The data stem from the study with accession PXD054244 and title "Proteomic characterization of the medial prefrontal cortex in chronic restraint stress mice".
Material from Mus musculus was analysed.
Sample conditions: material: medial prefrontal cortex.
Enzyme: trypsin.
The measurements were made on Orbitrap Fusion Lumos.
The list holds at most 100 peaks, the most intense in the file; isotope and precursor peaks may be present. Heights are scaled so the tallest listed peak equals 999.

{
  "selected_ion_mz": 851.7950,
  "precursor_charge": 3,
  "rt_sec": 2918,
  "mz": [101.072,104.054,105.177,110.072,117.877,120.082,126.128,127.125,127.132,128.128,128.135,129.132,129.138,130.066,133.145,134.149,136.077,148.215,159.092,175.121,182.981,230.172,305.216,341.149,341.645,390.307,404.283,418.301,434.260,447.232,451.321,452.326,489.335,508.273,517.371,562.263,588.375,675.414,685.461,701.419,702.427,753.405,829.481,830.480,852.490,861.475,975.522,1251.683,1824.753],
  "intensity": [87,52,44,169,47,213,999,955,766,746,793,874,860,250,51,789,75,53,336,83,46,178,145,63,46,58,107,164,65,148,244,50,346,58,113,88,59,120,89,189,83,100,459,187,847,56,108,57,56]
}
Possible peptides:
  [TMTpro]-IAPDQWSSLLYGDQSHK[TMTpro]: 99%
Monoisotopic mass: 2552.3520 Da; Precursor error: +4.4 ppm; Share of listed intensity explained: 78%; Backbone bonds with an ion: 9 of 16; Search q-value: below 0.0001; Species: Mus musculus; Precursor neutral mass: 2552.363 Da; Order not fixed by the main ion series: P3-D4, W6-L9, L10-Y11, G12-Q14
Interpreted peaks: 451.321 = y1; 588.375 = y2; 675.414 = y3; 975.522 = y6; 1251.683 = y8; 418.301 = b1; 489.335 = b2; 701.419 = b4; 829.481 = b5; 390.307 = a1; 341.149 = int. PDQ; 101.072 = immonium Q; 110.072 = immonium H; 136.077 = immonium Y; 159.092 = immonium W; 305.216 = cleaved tag; 126.128 = reporter ion; 127.125 = reporter ion; 127.132 = reporter ion; 128.128 = reporter ion; 128.135 = reporter ion; 129.132 = reporter ion; 129.138 = reporter ion; 133.145 = reporter ion; 134.149 = reporter ion; 452.326 = y1 M+1; 702.427 = b4 M+1; 830.480 = b5 M+1